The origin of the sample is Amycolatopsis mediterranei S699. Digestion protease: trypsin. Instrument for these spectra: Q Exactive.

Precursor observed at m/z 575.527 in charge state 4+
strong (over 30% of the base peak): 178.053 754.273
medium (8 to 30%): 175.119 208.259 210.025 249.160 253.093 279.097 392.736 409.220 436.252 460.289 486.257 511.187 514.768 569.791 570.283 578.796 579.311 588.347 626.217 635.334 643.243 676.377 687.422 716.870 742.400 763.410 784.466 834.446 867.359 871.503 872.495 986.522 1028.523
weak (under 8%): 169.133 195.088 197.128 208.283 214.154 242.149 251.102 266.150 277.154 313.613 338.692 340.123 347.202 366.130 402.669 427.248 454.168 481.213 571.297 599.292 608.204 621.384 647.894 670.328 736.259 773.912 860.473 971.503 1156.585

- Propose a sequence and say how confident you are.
  DHSGGGDQIYIQGHASPGIYAR
Posterior probability: 99%

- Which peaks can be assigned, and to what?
  175.119 y1, 195.088 GH internal, 214.154 QI-28 internal, 242.149 QI internal, 249.160 IY-28 internal, 253.093 b2, 277.154 IY internal, 313.613 b7(2+), 338.692 y6(2+), 340.123 b3, 409.220 y3, 454.168 b5, 486.257 y9(2+), 511.187 b6, 514.768 y10(2+), 569.791 y11-18(2+), 570.283 y11-17(2+), 578.796 y11(2+), 608.204 b7-18, 626.217 b7, 635.334 y12(2+), 676.377 y6, 716.870 y13(2+), 736.259 b8-18, 754.273 b8, 763.410 y7, 834.446 y8, 867.359 b9, 971.503 y9, 1028.523 y10, 1156.585 y11
Further peaks fit a co-eluting peptide: YDSPVQLTAR (2+, m/z 575.30): 279.097 b2, 347.202 y3, 366.130 b3, 460.289 y4, 588.347 y5, 784.466 y7, 871.503 y8, 986.522 y9